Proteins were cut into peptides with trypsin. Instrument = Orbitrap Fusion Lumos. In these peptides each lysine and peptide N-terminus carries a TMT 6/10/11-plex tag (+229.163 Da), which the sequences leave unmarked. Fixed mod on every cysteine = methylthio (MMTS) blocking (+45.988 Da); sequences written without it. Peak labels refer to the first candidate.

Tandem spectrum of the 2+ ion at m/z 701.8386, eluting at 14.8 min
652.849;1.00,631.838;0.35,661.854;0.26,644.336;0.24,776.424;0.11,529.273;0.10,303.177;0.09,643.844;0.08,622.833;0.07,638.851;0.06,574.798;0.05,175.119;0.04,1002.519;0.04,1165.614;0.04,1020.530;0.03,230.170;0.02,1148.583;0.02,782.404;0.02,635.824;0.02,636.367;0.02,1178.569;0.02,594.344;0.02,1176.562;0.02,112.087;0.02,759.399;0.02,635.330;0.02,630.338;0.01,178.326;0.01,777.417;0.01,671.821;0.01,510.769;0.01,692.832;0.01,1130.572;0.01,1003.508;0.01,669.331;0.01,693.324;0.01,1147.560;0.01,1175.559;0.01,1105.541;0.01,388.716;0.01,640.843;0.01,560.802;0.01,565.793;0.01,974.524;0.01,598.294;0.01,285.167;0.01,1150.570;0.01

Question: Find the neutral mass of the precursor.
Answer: 1401.663 Da [(m/z − 1.00728) × 2].

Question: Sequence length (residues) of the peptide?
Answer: 9 residues.

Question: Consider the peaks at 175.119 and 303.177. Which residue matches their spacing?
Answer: The gap amounts to 128.058; the matching residue is glutamine (Q) at residue mass 128.059.

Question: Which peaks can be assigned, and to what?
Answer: 175.12 = y1, 303.18 = y2, 529.27 = y4, 636.37 = b3, 285.17 = y2-H2O, 598.29 = y5-H3PO4, 669.33 = y6-H3PO4, 776.42 = b5-H3PO4, 388.72 = b5-H3PO4(2+), 1002.52 = b7-H3PO4, 1130.57 = b8-H3PO4, 565.79 = b8-H3PO4(2+), 652.85 = p-H3PO4(2+), 692.83 = p-H2O(2+), 693.32 = p-NH3(2+), 112.09 = R-NH3 immonium, 230.17 = cleaved tag

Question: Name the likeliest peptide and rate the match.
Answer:
* SYRAS[+79.9663]PEQR: very strong

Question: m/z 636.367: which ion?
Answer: m/z 636.367 is b3: the first 3 residues (SYR), charge 1+.

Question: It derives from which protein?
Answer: Dehydrogenase/reductase SDR family member 7C (Dhrs7c, Q8CHS7), residues 226 to 234.